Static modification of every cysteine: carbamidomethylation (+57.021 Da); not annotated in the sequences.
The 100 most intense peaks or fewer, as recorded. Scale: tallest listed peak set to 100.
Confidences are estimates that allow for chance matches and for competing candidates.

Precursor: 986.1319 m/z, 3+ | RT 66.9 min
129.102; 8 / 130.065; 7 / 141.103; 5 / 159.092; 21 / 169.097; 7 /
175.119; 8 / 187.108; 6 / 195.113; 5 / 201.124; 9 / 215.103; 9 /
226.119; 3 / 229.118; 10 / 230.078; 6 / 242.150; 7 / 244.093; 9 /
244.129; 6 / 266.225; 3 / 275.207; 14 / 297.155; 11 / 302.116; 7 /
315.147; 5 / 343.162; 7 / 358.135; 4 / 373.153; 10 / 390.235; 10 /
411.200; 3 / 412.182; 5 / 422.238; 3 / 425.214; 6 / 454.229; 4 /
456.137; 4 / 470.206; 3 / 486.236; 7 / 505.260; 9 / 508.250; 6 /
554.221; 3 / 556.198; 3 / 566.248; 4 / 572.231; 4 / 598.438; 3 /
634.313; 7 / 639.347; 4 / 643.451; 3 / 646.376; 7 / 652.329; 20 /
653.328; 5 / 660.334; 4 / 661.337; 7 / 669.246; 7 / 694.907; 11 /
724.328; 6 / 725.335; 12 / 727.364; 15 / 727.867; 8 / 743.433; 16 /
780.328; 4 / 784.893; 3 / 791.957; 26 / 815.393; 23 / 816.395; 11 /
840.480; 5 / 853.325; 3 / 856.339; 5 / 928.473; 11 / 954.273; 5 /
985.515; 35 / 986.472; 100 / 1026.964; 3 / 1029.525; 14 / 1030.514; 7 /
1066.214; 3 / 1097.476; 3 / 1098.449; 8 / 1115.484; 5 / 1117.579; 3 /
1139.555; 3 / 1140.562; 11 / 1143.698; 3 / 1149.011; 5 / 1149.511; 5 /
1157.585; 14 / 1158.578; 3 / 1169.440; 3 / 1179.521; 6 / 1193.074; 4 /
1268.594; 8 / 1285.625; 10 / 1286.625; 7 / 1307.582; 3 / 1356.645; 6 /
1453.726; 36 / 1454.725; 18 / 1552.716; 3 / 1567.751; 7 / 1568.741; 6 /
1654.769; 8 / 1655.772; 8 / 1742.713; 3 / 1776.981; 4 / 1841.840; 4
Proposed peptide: VDQNDNTSLQWSNPAQQTLYFDDKK with an M+1 precursor - 90%
PTMs: none | Theoretical neutral mass: 2954.3682 Da | Matched intensity: 49% | Bonds covered: 15 of 24 | Source protein: Cell adhesion molecule 2 (CADM2, Q8N3J6) | Location: 46-70 | Protein's organism: Homo sapiens | Stretches of unproven order: V1-D2, N4-D5, N6-Q10, W11-S12, P14-A15
Assigned peaks: y1-18 at 129.102; int(PA-28) at 141.103; imm(W) at 159.092; int(PA) at 169.097; a2 at 187.108; int(SL) at 201.124; b2 at 215.103; int(ND) at 230.078; int(LQ) at 242.150; int(DQ) at 244.093; y4-18^2+ at 244.129; y2 at 275.207; int(PAQ) at 297.155; int(QW) at 315.147; b3 at 343.162; int(DQN) at 358.135; y3 at 390.235; int(NPAQ) at 411.200; int(PAQQ) at 425.214; y4 at 505.260; b5-18 at 554.221; b5 at 572.231; y5-18 at 634.313; int(PAQQTL) at 639.347; y5 at 652.329; y5 isotope at 653.328; b6-17 at 669.246; y12^2+ at 727.364; y12^2+ isotope at 727.867; y6 at 815.393; y6 isotope at 816.395; b8-18 at 856.339; y7 at 928.473; y8 at 1029.525; b10-18 at 1097.476; b10 at 1115.484; y9-18 at 1139.555; y9-17 at 1140.562; y9 at 1157.585; y10-17 at 1268.594; y10 at 1285.625; y10 isotope at 1286.625; y12 at 1453.726; y12 isotope at 1454.725; y13 at 1567.751; y13 isotope at 1568.741

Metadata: Source organism: Homo sapiens. Experimental condition: clinical group: histologically normal; time: adult; material: retina; extract: basic reversed-phase peptide fractionation; method: basic reversed-phase fractionation, LTQ Orbitrap Elite; fraction: 11. Enzyme: trypsin. Tandem mass spectra were obtained by HCD.